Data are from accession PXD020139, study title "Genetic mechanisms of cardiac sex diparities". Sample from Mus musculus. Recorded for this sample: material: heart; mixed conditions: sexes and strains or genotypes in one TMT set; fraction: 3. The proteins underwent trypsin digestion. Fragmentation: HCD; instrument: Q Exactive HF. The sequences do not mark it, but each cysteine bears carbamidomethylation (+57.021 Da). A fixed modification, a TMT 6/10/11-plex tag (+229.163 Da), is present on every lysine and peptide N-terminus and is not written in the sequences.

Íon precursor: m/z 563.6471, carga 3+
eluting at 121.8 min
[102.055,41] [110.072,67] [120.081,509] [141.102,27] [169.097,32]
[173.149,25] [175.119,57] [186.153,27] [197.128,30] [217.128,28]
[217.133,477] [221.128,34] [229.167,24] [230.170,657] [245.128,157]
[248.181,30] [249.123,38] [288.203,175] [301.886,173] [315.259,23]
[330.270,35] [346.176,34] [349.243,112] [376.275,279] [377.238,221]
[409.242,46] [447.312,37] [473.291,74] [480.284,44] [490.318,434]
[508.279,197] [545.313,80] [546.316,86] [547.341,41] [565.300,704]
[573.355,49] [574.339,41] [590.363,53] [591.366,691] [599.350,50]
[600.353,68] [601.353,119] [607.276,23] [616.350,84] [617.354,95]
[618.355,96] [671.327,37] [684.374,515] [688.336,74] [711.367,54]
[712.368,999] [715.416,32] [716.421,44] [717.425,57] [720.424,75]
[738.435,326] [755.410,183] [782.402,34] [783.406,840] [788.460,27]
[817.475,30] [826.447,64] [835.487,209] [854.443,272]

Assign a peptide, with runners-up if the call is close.
FMGFAAPFTNK [almost certain, 99%]

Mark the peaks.
376.275: y1+ +K
490.318: y2+ +N
591.366: y3+ +T
738.435: y4+ +F
835.487: y5+ +P
377.238: b1+ +F
508.279: b2+ +M
565.300: b3+ +G
712.368: b4+ +F
783.406: b5+ +A
854.443: b6+ +A
473.291: y2-NH3+
573.355: y3-H2O+
574.339: y3-NH3+
720.424: y4-H2O+
817.475: y5-H2O+
409.242: y5-H2O++
349.243: a1+
480.284: a2+
684.374: a4+
755.410: a5+
826.447: a6+
141.102: internal AP-CO
169.097: internal AP
217.133: internal PF-CO
221.128: internal FT-CO
245.128: internal PF
249.123: internal FT
346.176: internal PFT
120.081: Imm-F
230.170: whole tag

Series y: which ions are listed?
y1, y2, y3, y4 and y5.